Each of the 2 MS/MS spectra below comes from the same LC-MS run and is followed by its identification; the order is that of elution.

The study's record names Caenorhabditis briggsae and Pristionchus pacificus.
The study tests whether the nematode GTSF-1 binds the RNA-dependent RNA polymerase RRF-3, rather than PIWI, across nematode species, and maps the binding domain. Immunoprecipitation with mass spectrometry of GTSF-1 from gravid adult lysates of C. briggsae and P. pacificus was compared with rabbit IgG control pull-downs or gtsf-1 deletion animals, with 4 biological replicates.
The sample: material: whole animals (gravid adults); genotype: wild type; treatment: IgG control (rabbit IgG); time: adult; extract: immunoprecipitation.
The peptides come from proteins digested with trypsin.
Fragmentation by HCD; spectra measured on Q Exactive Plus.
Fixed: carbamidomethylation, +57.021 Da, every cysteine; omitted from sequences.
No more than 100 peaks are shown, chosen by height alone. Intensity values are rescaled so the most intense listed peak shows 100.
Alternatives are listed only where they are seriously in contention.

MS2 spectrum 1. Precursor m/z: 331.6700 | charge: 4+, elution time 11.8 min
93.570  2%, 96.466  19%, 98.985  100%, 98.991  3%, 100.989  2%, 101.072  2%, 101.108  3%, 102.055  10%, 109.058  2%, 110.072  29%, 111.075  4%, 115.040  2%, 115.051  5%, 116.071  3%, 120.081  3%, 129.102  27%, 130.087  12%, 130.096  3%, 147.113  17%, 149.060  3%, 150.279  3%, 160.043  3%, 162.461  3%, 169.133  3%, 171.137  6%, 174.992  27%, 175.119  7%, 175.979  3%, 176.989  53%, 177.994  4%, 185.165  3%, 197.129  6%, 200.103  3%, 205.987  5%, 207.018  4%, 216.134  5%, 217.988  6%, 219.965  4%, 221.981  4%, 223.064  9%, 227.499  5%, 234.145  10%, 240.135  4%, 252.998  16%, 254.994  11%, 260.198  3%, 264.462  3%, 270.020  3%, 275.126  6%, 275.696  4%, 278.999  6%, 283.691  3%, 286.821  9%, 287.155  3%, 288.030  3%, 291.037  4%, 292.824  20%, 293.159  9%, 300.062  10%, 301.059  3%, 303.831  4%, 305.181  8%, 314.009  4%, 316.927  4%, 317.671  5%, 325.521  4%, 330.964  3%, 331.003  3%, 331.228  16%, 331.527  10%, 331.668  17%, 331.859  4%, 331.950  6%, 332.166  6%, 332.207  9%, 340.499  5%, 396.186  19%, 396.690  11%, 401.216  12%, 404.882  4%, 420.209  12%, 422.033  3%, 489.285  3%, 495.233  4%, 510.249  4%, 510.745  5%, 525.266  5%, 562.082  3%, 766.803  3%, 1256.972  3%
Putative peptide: HHLHHEIDASK, probability 0.95
Order not fixed by the main ion series: L3-H4, H5-E6
Peaks accounted for:
imm. K	101.108
imm. E	102.055
imm. H	110.072
imm. H iso1	111.075
y1-H2O	129.102
y1-NH3	130.087
y1	147.113
y2-H2O	216.134
y2	234.145
b6³⁺	264.462
b2	275.126
y3	305.181
precursor⁴⁺	331.668
b8³⁺	340.499
b6²⁺	396.186
b6²⁺ iso1	396.690
y4	420.209
b8²⁺	510.249
b4	525.266

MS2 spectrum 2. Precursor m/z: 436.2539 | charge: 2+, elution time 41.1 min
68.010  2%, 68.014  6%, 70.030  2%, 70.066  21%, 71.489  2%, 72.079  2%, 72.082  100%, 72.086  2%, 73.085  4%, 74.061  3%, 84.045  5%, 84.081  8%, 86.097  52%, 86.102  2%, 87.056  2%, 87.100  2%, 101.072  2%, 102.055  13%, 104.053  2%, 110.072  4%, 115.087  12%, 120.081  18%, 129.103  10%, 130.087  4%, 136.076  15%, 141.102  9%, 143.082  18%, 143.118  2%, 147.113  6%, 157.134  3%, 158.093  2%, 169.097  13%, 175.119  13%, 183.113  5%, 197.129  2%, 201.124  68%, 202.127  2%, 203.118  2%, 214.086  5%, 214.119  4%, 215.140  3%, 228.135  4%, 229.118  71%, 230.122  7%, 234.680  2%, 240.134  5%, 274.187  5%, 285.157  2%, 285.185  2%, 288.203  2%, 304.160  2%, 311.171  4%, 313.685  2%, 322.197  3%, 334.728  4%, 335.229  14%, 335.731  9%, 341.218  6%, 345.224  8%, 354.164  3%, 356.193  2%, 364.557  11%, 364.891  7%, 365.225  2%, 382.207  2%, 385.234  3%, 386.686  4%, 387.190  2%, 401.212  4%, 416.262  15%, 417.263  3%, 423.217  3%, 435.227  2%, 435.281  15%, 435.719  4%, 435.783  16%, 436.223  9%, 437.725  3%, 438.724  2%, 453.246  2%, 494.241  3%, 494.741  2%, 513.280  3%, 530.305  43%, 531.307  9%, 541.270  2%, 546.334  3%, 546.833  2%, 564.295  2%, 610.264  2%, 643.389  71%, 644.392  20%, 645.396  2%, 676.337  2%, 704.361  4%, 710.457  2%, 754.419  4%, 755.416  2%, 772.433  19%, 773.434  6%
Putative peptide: VEINAAVR, probability 0.99
Order not fixed by the main ion series: none
Peaks accounted for:
imm. V	72.082
imm. V iso1	73.085
imm. E-H2O	84.045
imm. L/I	86.097
imm. N	87.056
imm. L/I iso1	87.100
imm. E	102.055
internal AA-CO	115.087
internal AA	143.082
y1-NH3	158.093
y1	175.119
a2	201.124
a2 iso1	202.127
internal IN	228.135
b2	229.118
b2 iso1	230.122
y2	274.187
y6-NH3²⁺	313.685
y6²⁺	322.197
y3	345.224
internal NAAV	356.193
y4	416.262
y4 iso1	417.263
y5-NH3	513.280
y5	530.305
y5 iso1	531.307
y6	643.389
y6 iso1	644.392
y6 iso2	645.396
y7-H2O	754.419
y7-H2O iso1	755.416
y7	772.433
y7 iso1	773.434